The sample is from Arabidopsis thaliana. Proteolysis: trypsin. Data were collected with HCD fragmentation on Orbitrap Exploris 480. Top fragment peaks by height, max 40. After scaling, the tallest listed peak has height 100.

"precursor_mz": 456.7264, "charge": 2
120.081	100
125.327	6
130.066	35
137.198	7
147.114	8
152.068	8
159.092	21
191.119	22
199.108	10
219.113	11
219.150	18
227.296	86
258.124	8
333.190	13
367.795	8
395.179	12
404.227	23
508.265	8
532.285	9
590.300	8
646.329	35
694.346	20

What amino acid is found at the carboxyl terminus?
Lysine (K).

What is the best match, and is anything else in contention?
FAWLC(mmts)VK
How sure: 0.95

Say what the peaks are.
[(147.114, "y1"), (395.179, "y3"), (508.265, "y4"), (694.346, "y5"), (219.113, "b2"), (191.119, "a2"), (258.124, "int(AW)"), (120.081, "F immonium"), (159.092, "W immonium")]

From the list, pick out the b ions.
b2.

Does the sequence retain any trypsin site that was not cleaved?
None.